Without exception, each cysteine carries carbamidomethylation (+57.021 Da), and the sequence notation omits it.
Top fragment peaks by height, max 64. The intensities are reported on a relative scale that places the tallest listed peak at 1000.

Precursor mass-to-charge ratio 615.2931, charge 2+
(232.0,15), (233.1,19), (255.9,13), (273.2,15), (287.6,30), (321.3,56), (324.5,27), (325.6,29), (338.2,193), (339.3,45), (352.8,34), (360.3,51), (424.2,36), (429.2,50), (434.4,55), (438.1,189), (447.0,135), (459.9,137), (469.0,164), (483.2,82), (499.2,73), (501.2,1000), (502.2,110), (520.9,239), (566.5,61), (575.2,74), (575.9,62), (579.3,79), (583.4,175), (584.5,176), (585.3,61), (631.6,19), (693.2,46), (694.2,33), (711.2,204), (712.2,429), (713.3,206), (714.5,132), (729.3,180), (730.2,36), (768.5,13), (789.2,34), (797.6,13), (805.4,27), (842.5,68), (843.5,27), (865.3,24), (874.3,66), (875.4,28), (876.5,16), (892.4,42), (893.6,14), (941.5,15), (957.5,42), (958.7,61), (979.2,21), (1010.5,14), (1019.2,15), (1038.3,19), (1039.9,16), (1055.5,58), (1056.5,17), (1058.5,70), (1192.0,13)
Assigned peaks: y2 = 338.2 | y3-H2O = 483.2 | b5-H2O = 499.2 | y3 = 501.2 | y3 isotope = 502.2 | y8-H2O^2+ = 520.9 | b7-H2O = 711.2 | b7-NH3 = 712.2 | y5 = 713.3 | b7 = 729.3 | b7 isotope = 730.2 | y6 = 842.5 | y6 isotope = 843.5 | b8-H2O = 874.3 | b8 = 892.4 | b8 isotope = 893.6 | y7 = 957.5 | b9 = 1055.5 | b9 isotope = 1056.5 | y8 = 1058.5
ID: GNTDELVYYR - confident
Formula: C54H80N14O19
Precursor error: -0.6 ppm
Matched intensity: 57%
Bond coverage: 7 of 9
Protein: Replication initiation factor RepA (repA, Q84BM6)
Location: 8-17
Protein's organism: Bacillus subtilis

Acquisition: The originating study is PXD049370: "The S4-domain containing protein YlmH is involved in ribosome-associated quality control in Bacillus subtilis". Organism of origin: Bacillus subtilis subsp. subtilis str. 168. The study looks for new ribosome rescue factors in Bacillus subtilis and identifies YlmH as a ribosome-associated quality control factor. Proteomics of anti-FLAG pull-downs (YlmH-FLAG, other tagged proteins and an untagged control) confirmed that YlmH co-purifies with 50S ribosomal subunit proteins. Conditions of this sample: strain: 168; material: cells; medium: LB; extract: anti-FLAG affinity pull-down, in-gel tryptic digest. Cleavage enzyme: trypsin. The measurements were made on Q Exactive Plus. Expect fragment mass errors of up to 0.5 m/z.